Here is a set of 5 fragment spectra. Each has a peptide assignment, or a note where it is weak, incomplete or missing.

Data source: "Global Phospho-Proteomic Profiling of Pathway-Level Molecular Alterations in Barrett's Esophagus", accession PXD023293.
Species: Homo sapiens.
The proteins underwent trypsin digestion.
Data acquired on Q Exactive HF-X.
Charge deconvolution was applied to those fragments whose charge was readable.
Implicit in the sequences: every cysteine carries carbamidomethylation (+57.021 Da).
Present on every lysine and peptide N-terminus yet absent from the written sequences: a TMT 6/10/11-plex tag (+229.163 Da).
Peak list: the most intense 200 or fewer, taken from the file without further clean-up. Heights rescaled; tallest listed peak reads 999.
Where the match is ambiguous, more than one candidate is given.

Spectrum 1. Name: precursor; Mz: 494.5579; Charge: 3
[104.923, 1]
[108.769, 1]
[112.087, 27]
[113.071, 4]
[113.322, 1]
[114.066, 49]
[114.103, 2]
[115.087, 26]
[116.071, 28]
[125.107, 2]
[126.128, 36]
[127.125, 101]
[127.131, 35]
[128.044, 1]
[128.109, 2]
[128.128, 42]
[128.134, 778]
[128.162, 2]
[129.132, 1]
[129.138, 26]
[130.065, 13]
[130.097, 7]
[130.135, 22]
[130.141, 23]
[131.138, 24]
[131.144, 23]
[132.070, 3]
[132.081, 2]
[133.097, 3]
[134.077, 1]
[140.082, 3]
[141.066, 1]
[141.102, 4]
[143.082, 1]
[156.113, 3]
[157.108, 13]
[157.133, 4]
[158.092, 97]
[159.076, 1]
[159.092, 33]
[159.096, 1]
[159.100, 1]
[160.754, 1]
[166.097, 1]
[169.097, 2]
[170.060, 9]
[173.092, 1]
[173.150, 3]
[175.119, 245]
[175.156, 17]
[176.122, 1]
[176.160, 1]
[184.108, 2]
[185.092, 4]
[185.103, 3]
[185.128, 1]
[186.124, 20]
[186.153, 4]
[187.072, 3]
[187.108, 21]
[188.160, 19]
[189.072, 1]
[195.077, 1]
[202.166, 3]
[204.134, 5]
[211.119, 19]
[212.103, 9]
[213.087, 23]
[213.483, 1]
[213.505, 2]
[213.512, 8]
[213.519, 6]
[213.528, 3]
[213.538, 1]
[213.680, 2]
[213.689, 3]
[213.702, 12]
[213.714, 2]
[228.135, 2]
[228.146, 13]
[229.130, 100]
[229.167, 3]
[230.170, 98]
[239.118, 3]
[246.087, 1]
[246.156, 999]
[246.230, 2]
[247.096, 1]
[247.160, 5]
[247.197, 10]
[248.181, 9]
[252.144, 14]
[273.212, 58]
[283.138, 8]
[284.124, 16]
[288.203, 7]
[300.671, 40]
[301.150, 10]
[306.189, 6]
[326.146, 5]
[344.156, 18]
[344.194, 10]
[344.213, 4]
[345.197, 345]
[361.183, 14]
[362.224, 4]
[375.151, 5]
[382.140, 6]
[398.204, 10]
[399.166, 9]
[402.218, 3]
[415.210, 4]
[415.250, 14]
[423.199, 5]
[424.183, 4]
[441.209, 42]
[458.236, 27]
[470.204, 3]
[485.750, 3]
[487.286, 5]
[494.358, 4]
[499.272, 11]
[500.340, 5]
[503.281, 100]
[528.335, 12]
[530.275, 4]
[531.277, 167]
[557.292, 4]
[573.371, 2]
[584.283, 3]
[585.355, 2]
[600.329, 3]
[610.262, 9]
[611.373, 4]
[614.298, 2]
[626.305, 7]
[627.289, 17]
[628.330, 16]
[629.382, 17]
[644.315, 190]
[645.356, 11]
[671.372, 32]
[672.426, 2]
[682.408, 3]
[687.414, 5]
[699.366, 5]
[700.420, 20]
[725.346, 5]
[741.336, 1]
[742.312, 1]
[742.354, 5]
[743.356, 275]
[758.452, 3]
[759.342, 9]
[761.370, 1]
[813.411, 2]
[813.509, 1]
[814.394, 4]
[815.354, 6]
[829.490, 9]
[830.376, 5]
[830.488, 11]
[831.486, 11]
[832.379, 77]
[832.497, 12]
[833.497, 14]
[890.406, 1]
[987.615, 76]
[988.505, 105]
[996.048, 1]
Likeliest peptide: no peptide assigned

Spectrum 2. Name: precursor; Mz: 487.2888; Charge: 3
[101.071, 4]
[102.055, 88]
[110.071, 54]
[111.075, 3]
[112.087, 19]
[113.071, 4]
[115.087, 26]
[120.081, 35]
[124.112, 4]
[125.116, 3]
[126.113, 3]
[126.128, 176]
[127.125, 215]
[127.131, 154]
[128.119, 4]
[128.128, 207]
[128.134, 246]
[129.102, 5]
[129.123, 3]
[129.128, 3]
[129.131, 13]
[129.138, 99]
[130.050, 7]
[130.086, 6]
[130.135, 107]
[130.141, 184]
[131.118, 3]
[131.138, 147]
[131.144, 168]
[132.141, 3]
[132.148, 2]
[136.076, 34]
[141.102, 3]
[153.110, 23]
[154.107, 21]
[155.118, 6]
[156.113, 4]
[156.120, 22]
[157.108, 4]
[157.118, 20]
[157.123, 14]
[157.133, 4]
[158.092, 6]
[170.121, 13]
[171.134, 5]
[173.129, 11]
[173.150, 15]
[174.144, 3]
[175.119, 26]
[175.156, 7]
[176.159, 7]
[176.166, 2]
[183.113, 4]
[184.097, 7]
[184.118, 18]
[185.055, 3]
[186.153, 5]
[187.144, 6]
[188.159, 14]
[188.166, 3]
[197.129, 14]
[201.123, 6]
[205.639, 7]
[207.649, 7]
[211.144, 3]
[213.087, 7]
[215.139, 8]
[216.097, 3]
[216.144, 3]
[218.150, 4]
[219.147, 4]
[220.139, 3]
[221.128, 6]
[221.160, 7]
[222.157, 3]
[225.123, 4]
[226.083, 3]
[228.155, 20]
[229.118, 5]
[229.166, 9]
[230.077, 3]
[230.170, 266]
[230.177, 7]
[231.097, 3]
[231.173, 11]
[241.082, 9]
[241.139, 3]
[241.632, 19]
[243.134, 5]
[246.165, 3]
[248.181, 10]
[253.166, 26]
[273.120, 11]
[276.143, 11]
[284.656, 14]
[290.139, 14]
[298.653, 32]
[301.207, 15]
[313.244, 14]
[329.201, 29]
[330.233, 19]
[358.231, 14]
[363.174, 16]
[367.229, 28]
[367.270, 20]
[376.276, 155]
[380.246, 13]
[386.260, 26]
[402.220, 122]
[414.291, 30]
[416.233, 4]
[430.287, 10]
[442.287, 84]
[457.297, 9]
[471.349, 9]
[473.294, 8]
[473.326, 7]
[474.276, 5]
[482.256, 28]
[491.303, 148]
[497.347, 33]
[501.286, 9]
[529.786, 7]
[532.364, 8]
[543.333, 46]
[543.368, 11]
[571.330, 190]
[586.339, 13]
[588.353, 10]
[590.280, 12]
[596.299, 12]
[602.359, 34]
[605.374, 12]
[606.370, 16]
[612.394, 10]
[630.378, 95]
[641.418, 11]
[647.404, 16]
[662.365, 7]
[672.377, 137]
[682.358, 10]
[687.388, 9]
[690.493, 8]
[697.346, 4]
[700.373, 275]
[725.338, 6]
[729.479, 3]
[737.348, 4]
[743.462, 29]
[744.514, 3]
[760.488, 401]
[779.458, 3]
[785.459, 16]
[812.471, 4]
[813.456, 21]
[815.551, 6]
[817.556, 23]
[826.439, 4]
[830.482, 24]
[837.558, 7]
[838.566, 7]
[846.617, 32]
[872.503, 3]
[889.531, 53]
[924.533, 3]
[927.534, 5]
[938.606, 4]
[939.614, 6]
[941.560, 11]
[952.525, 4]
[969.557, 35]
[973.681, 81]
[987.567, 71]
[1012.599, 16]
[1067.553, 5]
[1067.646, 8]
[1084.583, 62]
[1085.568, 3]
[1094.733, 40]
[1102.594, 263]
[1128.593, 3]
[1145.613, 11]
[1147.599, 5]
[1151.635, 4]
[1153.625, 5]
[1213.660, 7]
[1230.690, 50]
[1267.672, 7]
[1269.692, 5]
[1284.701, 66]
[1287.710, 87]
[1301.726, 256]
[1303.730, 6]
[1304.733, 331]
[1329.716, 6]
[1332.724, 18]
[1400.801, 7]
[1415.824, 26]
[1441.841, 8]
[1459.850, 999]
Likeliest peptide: no confident match

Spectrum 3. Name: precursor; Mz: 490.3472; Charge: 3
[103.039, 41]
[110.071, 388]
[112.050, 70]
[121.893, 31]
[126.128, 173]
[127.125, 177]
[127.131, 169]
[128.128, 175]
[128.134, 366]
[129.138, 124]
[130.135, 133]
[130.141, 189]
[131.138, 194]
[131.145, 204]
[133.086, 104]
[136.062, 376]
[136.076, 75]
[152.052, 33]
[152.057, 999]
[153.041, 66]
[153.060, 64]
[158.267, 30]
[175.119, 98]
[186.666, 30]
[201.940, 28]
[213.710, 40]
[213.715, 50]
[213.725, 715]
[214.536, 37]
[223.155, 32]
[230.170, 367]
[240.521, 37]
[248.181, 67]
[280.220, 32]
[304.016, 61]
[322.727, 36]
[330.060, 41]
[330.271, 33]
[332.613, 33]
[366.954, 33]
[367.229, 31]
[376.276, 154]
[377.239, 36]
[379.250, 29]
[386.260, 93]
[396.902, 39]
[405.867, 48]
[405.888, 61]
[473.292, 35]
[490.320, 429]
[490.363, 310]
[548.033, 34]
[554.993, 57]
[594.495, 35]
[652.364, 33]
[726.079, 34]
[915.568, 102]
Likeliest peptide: not identified

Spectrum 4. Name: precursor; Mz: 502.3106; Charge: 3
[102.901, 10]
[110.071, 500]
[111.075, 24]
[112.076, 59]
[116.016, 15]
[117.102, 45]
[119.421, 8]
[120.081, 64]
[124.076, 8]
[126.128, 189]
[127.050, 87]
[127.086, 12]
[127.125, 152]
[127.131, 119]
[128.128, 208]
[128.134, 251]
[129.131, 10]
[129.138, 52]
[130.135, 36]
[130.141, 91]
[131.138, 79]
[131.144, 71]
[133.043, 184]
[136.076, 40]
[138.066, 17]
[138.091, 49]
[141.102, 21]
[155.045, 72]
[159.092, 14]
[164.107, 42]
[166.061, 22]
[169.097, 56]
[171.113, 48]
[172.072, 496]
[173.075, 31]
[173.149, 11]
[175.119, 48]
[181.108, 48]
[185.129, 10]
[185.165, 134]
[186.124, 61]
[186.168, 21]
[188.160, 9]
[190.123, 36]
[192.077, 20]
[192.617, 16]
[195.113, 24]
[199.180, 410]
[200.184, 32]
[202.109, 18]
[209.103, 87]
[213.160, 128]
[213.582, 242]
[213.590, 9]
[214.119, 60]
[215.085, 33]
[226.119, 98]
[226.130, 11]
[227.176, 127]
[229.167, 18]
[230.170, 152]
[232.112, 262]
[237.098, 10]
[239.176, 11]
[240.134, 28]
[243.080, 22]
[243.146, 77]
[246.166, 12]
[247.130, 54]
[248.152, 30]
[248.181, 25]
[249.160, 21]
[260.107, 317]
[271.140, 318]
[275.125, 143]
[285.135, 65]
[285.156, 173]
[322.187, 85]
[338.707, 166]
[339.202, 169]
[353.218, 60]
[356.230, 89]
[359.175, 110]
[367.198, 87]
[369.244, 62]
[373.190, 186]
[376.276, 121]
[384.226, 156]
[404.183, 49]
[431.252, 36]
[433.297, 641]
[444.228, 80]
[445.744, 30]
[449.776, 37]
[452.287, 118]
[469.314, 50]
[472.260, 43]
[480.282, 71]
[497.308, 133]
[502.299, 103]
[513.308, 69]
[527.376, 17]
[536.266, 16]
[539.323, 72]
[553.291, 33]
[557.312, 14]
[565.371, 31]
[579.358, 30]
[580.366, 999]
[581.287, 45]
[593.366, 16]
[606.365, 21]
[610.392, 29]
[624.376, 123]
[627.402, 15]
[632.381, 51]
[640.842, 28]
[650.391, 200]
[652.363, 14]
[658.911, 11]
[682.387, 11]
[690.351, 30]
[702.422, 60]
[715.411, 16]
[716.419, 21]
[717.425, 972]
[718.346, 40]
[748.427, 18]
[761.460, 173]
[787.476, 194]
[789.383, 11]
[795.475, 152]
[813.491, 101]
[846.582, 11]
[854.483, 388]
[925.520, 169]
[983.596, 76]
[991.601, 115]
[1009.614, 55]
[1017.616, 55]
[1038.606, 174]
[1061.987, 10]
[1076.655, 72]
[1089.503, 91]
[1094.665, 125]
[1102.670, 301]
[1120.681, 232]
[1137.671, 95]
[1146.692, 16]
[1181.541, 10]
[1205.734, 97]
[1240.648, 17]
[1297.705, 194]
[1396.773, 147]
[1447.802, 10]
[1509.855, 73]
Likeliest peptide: unassigned

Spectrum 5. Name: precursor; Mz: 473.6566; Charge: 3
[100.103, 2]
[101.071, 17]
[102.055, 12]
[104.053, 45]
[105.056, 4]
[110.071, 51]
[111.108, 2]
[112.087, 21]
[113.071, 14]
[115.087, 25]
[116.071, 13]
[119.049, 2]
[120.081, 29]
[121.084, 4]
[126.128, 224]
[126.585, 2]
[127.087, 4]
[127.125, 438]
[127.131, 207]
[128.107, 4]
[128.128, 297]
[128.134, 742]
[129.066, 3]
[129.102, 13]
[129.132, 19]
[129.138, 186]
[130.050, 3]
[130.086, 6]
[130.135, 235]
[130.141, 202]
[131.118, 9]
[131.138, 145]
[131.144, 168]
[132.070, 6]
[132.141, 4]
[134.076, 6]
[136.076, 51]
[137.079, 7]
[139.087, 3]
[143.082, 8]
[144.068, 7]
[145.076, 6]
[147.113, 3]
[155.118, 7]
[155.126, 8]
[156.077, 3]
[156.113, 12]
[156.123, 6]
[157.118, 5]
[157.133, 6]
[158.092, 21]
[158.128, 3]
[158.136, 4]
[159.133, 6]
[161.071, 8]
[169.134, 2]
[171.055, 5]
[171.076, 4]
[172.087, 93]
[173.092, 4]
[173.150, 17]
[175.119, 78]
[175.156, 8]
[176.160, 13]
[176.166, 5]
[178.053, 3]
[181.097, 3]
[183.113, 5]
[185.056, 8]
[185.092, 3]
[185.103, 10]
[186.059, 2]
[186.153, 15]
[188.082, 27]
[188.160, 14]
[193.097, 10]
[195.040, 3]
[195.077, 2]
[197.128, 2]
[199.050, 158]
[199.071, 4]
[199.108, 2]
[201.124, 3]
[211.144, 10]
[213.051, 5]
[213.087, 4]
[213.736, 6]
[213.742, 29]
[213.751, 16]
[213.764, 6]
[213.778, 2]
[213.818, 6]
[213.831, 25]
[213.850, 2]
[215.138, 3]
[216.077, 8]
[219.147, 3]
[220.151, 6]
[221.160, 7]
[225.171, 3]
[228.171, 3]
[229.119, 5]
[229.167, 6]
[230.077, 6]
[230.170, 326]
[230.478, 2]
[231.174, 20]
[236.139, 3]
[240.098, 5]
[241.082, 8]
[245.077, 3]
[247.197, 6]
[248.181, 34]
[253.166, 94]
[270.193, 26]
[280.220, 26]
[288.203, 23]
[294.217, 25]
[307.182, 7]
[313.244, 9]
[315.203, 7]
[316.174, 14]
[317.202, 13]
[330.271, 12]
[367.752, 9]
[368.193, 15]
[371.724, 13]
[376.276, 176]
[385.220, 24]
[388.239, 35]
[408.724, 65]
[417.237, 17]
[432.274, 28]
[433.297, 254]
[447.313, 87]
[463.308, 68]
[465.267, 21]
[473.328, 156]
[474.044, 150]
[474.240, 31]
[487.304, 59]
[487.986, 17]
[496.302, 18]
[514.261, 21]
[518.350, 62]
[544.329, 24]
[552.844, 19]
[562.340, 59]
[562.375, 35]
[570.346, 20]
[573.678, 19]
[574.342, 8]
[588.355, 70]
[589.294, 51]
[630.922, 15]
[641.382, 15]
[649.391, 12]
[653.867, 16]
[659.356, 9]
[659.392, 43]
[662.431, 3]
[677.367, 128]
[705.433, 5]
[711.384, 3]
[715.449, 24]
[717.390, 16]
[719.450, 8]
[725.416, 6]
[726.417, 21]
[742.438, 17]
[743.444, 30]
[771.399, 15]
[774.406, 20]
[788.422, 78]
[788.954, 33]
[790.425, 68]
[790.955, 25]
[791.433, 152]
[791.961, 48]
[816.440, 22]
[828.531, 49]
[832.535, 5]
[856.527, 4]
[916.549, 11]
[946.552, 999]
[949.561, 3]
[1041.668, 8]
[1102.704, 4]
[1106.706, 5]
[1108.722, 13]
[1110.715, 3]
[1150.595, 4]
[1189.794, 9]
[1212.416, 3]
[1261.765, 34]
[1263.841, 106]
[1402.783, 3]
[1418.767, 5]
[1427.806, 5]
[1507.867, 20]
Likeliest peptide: no reliable match